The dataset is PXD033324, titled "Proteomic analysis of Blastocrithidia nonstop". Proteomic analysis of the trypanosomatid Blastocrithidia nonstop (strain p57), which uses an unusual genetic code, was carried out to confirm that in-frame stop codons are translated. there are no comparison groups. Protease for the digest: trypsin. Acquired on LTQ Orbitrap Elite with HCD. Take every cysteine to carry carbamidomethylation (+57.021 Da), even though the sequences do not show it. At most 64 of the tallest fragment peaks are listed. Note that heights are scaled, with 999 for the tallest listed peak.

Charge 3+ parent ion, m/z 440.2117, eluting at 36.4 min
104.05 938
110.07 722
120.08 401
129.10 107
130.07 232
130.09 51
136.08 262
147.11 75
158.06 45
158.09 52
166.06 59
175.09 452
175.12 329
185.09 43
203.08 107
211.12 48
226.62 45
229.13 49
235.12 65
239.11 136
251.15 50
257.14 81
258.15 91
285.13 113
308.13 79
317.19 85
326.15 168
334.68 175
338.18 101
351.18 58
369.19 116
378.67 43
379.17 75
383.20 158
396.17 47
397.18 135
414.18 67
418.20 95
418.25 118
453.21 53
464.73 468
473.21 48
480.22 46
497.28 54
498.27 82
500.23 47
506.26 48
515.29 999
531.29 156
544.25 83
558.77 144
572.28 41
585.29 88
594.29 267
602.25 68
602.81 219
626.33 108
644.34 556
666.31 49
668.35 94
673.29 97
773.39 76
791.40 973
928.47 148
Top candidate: M[Oxidation]AATHFEPTAAR
Match confidence: favoured
Not ruled out: MAATH[Oxidation]FEPTAAR [outside chance]
The site of the modification is ambiguous.
Observed mass: 1317.613 Da
Fragment assignments (first sequence): {"imm M": 104.05, "imm H": 110.07, "imm F": 120.08, "y1-17": 158.09, "y1": 175.12, "internal TH-28": 211.12, "y2-17": 229.13, "internal TH": 239.11, "internal HF-28": 257.14, "y5^2": 258.15, "internal HF": 285.13, "y3": 317.19, "internal HFE-18": 396.17, "internal HFE": 414.18, "y8^2": 464.73, "y5-18": 497.28, "y5-17": 498.27, "y9-18^2": 506.26, "y5": 515.29, "y6-18": 626.33, "y6": 644.34, "y7-18": 773.39, "y7": 791.40, "y8": 928.47}